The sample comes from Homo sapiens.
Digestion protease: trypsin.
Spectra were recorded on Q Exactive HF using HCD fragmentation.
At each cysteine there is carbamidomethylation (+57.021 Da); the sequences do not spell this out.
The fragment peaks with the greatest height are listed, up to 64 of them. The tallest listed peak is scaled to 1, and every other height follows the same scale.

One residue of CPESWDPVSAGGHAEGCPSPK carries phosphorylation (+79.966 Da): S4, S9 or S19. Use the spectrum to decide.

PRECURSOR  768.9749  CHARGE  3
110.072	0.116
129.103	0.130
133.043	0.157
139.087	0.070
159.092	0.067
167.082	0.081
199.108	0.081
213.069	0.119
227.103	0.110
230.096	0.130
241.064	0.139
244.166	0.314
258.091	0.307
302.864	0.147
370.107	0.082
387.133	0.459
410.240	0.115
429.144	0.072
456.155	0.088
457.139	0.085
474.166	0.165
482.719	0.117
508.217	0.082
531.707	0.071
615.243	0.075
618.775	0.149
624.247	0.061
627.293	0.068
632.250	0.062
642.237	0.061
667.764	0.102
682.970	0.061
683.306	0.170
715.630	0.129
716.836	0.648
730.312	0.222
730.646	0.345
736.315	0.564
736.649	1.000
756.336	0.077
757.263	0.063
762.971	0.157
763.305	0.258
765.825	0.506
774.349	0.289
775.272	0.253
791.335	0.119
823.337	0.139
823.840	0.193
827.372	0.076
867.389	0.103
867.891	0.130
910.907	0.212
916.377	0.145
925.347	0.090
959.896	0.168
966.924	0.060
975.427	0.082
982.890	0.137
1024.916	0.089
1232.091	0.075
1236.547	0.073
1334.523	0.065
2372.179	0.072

The peptide is CPESWDPVSAGGHAEGCPS[Phospho]PK, with the modification on S19. The assignment to S19 agrees with y4 at 508.217, y9^2+ at 531.707 and y8 at 925.347, while the assignment to S9 does not. The evidence from b4 at 474.166, y15^2+ at 765.825 and b6 at 775.272 fits S19 and not S4.

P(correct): 99%
Annotated peaks:
mz,ion
110.072,H immonium
129.103,y1-18
133.043,a1
159.092,W immonium
199.108,int(PE-28)
227.103,int(PE)
230.096,a2
244.166,y2
258.091,b2
387.133,b3
410.240,y4-98
456.155,b4-18
474.166,b4
482.719,y9-98^2+
508.217,y4
531.707,y9^2+
615.243,y12-18^2+
618.775,y13-98^2+
624.247,y12^2+
627.293,y6-98
642.237,b5-18
667.764,y13^2+
715.630,y20^3+
716.836,y15-98^2+
736.315,precursor-98^3+
736.649,precursor-98^3+ iso1
756.336,y7-98
757.263,b6-18
762.971,precursor-18^3+
763.305,precursor-18^3+ iso1
765.825,y15^2+
774.349,y16-98^2+
775.272,b6
823.337,y16^2+
823.840,y16^2+ iso1
827.372,y8-98
867.389,y17-98^2+
867.891,y17-98^2+ iso1
910.907,y18-98^2+
916.377,y17^2+
925.347,y8
959.896,y18^2+
975.427,y19-98^2+
1236.547,y13-98
1334.523,y13